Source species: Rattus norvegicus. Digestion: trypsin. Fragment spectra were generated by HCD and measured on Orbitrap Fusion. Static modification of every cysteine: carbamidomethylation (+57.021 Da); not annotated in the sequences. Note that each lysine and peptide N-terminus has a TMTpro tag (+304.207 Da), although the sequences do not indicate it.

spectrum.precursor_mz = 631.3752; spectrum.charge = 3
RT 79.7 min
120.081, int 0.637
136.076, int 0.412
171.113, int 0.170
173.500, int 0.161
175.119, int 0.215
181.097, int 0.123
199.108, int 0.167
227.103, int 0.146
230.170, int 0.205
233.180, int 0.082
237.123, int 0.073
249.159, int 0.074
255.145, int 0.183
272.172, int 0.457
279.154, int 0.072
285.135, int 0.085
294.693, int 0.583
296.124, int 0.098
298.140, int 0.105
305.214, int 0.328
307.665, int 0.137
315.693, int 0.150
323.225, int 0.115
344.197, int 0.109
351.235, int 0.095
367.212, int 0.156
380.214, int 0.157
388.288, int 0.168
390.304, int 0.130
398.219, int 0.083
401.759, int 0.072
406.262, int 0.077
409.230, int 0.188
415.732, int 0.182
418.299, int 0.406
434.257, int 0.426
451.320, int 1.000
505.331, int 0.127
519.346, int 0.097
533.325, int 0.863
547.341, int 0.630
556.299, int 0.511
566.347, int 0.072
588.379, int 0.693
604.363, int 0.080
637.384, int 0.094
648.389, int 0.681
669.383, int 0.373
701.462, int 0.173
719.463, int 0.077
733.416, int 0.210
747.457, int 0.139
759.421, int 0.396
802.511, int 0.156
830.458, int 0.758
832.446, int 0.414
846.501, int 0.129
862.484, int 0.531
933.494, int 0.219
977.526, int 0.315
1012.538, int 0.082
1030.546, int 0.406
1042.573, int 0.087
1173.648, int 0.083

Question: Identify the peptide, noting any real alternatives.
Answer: EVPEAFLTLHK
Reliability: near certain
Could also be: none close

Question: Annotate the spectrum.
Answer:
mz,ion
120.081,Imm-F
294.693,y2²⁺
298.140,internal PEA
305.214,cleaved tag
351.235,y3²⁺
401.759,y4²⁺
406.262,a1
434.257,b1
451.320,y1
505.331,a2
533.325,b2
588.379,y2
701.462,y3
759.421,b4
802.511,y4
830.458,b5
977.526,b6
1173.648,b8-H2O

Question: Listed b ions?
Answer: b1, b2, b4, b5 and b6.